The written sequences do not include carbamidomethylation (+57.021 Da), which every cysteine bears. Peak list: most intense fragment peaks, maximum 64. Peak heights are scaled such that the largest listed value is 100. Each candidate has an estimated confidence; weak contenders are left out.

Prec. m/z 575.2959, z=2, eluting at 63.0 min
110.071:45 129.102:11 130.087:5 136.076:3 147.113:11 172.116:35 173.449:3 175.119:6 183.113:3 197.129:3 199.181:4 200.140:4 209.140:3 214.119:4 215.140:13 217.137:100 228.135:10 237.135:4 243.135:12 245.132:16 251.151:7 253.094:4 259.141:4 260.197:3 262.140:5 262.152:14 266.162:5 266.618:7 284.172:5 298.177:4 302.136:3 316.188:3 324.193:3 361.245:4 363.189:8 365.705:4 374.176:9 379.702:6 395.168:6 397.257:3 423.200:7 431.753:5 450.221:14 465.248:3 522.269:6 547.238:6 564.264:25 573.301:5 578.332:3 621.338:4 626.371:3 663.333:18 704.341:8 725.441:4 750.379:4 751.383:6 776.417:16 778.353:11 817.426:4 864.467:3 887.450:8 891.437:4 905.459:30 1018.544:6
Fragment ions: 147.11 y1 +K, 262.14 y2 +D, 363.19 y3 +T, 450.22 y4 +S, 564.26 y5 +N, 663.33 y6 +V, 776.42 y7 +L, 905.46 y8 +E, 1018.54 y9 +I, 245.13 b2 +MI, 374.18 b3 +E, 129.10 y1-H2O, 130.09 y1-NH3, 547.24 y5-NH3, 887.45 y8-H2O, 217.14 a2, 214.12 int(VN), 215.14 int(IE-CO), 243.14 int(IE)
Ranking:
* MIELVNSTDK | 99%
Chemical formula: C48H84N12O18S
Calculated mass: 1148.5747 Da
Precursor error: +2.2 ppm
Intensity explained: 52%
Backbone bonds with an ion: 9 of 9
Taxon: Fusobacterium nucleatum
Precursor neutral mass: 1148.577 Da
Order not fixed by the main ion series: none

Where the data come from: The sample was obtained from Fusobacterium nucleatum subsp. nucleatum ATCC 23726. Conditions of this sample: strain: ATCC 23726; material: cells; genome: NZ_CP028109.1. The proteins underwent trypsin digestion. These are HCD spectra acquired on Orbitrap Fusion.